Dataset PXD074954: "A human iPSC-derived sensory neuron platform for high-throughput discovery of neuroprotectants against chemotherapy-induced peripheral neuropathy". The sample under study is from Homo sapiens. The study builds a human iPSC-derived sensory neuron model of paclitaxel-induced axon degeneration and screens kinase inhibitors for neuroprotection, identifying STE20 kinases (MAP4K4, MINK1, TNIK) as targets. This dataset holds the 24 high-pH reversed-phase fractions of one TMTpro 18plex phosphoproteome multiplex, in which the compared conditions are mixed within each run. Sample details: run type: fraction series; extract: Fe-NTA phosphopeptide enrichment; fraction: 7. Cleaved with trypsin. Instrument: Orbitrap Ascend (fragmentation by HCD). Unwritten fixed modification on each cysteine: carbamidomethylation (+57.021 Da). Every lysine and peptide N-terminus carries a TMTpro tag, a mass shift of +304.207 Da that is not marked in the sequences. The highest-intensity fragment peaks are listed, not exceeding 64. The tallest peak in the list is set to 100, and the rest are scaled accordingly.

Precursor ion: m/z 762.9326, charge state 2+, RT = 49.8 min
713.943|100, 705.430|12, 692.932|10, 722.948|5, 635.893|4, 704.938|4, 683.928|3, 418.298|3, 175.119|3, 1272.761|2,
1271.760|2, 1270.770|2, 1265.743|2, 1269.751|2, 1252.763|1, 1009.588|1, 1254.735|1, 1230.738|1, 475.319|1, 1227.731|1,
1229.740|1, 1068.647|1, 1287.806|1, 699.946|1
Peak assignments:
- y1+, 175.119
- b1+, 418.298
- b2+, 475.319
- precursor-H3PO4++, 713.943
- y10-H3PO4+, 1009.588
- b8-H3PO4+, 1068.647
- b10-H3PO4+, 1252.763
Best hit: LGPGTRLS[Phospho]LAR (prob. 60%) / LGPGT[Phospho]RLSLAR (prob. 30%)
Localization is not certain.
Protein match: Glial fibrillary acidic protein (GFAP, P14136); Position in protein: 31-41; Observed mass: 1523.851 Da